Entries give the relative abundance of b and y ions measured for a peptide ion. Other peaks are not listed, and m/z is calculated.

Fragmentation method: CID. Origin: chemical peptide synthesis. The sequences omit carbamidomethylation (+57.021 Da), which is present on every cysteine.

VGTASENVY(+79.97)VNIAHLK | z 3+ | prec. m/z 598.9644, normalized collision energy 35
199.132	10	y3^2
258.145	70	b3
260.197	70	y2
291.192	10	y5^2
329.182	50	b4
348.214	30	y6^2
397.256	150	y3
416.214	30	b5
468.293	280	y4
519.263	140	y8^2
545.257	40	b6
568.797	80	y9^2
581.377	559	y5
625.818	150	y10^2
659.299	30	b7
690.340	100	y11^2
695.420	230	y6
733.856	999	y12^2
758.368	50	b8
768.348	80	b14^2
769.374	350	y13^2
794.488	110	y7
819.898	589	y14^2
824.890	80	b15^2
848.409	649	y15^2
1001.398	40	b9
1037.518	70	y8
1100.466	20	b10
1136.586	10	y9
1214.509	20	b11

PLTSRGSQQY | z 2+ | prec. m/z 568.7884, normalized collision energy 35
182.081	69	y1
211.144	149	b2
310.140	103	y2
312.192	57	b3
350.193	11	b7^2
399.224	23	b4
413.196	69	y7^2
414.222	103	b8^2
438.198	23	y3
463.720	34	y8^2
478.251	999	b9^2
520.262	69	y9^2
525.230	46	y4
555.325	161	b5
582.252	23	y5
612.346	46	b6
699.378	138	b7
738.353	57	y6
825.385	184	y7
827.437	597	b8
926.433	815	y8
955.496	103	b9
1039.517	92	y9

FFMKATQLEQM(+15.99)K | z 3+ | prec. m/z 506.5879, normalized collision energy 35
276.128	20	y4^2
294.148	40	y2
295.144	200	b2
332.670	40	y5^2
363.686	10	b6^2
396.700	30	y6^2
422.207	70	y3
426.185	30	b3
427.715	70	b7^2
447.223	20	y7^2
482.742	10	y8^2
484.257	50	b8^2
546.790	100	y9^2
548.778	20	b9^2
551.249	160	y4
554.280	20	b4
612.310	999	y10^2
612.808	569	b10^2
625.317	10	b5
664.333	190	y5
685.844	200	y11^2
686.325	140	b11^2
726.364	40	b6
792.392	10	y6
854.423	60	b7
967.507	10	b8

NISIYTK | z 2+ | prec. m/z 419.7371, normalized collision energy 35
228.134	260	b2
362.716	40	y6^2
411.224	240	y3
524.308	30	y4
611.340	999	y5

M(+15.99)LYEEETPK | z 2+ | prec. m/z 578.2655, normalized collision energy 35
244.166	110	y2
261.127	200	b2
345.213	130	y3
424.190	290	b3
448.206	30	y7^2
474.256	90	y4
553.233	70	b4
603.298	190	y5
682.275	40	b5
732.341	470	y6
811.318	60	b6
895.404	999	y7
912.366	100	b7
1008.488	40	y8
1009.418	20	b8

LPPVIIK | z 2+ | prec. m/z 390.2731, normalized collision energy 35
147.113	10	y1
211.144	260	b2
285.205	50	y5^2
333.731	609	y6^2
569.402	999	y5
633.433	20	b6
666.455	130	y6

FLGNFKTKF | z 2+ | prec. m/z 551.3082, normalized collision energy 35
166.086	40	y1
261.160	290	b2
262.166	30	y4^2
294.181	60	y2
318.181	40	b3
335.700	20	y5^2
392.721	20	y6^2
395.229	110	y3
404.721	30	b7^2
421.232	400	y7^2
432.224	60	b4
468.769	500	b8^2
477.774	460	y8^2
523.324	190	y4
579.293	50	b5
670.392	110	y5
707.388	60	b6
784.435	60	y6
808.435	110	b7
841.457	999	y7
936.530	100	b8
954.541	50	y8

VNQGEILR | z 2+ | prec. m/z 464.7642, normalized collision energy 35
175.119	160	y1
214.119	380	b2
288.203	310	y2
342.177	230	b3
358.208	200	y6^2
399.199	50	b4
401.287	350	y3
415.230	460	y7^2
528.241	80	b5
530.330	150	y4
587.351	909	y5
641.325	50	b6
715.410	999	y6
754.409	60	b7
829.453	100	y7